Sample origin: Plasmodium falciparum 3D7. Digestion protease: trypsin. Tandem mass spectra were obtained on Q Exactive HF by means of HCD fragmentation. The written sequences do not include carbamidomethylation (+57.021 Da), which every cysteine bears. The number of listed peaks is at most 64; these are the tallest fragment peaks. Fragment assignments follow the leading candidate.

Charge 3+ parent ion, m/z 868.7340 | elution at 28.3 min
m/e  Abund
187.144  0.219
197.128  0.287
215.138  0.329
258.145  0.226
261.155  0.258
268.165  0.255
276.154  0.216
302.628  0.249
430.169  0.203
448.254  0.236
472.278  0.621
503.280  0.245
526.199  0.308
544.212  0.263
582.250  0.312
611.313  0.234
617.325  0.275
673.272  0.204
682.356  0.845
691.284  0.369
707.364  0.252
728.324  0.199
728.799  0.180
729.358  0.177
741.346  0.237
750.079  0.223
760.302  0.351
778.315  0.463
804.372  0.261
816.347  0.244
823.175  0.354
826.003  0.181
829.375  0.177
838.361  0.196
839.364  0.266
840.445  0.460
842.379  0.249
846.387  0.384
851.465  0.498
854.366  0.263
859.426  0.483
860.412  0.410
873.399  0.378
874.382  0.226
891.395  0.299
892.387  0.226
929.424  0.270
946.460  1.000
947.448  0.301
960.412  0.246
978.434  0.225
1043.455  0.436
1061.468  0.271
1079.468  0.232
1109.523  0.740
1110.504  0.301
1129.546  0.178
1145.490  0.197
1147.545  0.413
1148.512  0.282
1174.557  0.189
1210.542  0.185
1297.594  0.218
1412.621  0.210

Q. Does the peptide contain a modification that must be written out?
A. None to report.

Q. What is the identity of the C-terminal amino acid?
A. Lysine, K.

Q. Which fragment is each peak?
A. internal-TI-CO at 187.144 | internal-TI-H2O at 197.128 | internal-TI at 215.138 | y2-H2O at 258.145 | y2 at 276.154 | b3 at 430.169 | y4 at 503.280 | b4-H2O at 526.199 | b4 at 544.212 | y5 at 617.325 | b5-H2O at 673.272 | b5 at 691.284 | b6-H2O at 760.302 | b6 at 778.315 | y7 at 859.426 | b15++ at 873.399 | b7-NH3 at 874.382 | b7 at 891.395 | y8-NH3 at 929.424 | y8 at 946.460 | b8-H2O at 960.412 | b8 at 978.434 | b9-H2O at 1061.468 | b9 at 1079.468 | y9 at 1109.523 | y20-H2O++ at 1147.545 | b10-H2O at 1174.557 | y11 at 1297.594 | y12 at 1412.621

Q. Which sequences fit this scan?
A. EYHNFSLSTIDSTYSNQNNLEK (firm)

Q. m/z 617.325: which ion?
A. At m/z 617.325 the ion is y5, which denotes the last 5 residues (NNLEK), charge 1+.